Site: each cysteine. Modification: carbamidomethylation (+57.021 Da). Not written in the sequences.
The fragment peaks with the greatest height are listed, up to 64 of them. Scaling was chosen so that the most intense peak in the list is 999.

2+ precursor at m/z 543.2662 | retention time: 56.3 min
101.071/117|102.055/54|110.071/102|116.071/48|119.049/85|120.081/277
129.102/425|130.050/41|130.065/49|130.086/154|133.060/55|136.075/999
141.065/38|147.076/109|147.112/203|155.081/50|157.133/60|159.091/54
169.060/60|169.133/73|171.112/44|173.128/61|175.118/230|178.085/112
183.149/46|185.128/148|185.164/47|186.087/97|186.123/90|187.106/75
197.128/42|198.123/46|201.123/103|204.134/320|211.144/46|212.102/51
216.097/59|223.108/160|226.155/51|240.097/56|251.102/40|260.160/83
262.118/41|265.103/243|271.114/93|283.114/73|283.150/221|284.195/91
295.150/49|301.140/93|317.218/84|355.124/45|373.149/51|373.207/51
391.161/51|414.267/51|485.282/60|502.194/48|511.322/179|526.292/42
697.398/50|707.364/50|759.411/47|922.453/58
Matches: {"YSQENFIGK": 0.99}
Modified residues: none | Precursor mass error: -1.0 ppm | Matched intensity: 47% | Cleavages seen: 6 of 8 | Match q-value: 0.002 | Stretches of unproven order: E4-F6
Peak identities: 147.112 is y1, 204.134 is y2, 317.218 is y3, 707.364 is y6, 922.453 is y8, 251.102 is b2, 129.102 is y1-H2O, 130.086 is y1-NH3, 186.123 is y2-H2O, 187.106 is y2-NH3, 223.108 is a2, 373.149 is int(ENF-H2O), 391.161 is int(ENF), 101.071 is imm Q, 102.055 is imm E, 120.081 is imm F, 136.075 is imm Y

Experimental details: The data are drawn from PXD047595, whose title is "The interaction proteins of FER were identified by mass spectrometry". The biological source of the sample is Arabidopsis thaliana. Protein digestion was performed with trypsin. Fragmentation by HCD; spectra measured on Q Exactive Plus.